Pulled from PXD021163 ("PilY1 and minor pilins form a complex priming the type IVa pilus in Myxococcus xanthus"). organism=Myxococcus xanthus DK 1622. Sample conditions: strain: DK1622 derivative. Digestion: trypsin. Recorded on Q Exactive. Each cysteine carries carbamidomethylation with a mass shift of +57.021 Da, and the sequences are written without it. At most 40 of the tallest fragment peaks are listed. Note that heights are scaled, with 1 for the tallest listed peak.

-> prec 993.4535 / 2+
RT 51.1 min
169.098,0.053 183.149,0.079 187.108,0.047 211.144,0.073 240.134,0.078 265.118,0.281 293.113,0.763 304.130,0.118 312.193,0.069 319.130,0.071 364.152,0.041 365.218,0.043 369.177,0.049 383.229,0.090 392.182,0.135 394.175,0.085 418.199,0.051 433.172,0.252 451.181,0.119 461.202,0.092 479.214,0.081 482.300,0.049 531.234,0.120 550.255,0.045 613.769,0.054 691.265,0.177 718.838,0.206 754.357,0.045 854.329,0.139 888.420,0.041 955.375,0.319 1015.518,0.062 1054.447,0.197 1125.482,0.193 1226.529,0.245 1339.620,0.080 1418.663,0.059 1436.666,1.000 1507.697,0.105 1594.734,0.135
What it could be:
1) YEVSAPLTAVTYCHCSK 0.90
Modified residues: only the fixed ones | Elemental formula: C86H132N22O28S2 | Monoisotopic mass: 1984.9023 Da | Error: -5.0 ppm | Explained intensity: 84% | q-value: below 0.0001 | Organism: Myxococcus xanthus | Observed mass: 1984.892 Da | Order taken from the database: Y1-E2, C15-K17
Peak assignments:
- 1436.666: y12
- 293.113: b2
- 955.375: y7
- 265.118: a2
- 1226.529: y10
- 718.838: y12++
- 1054.447: y8
- 1125.482: y9
- 691.265: y5
- 854.329: y6
- 392.182: b3
- 1594.734: y14
- 531.234: y4
- 1507.697: y13
- 461.202: b4-H2O
- 383.229: int(APLT)
- 394.175: y3
- 479.214: b4
- 1339.620: y11
- 183.149: int(PL-CO)
- 211.144: int(PL)
- 312.193: int(PLT)
- 1418.663: y12-H2O
- 613.769: y10++
- 169.098: int(AP)
- 482.300: int(PLTAV)
- 187.108: int(VS)
- 550.255: b5
- 754.357: y13++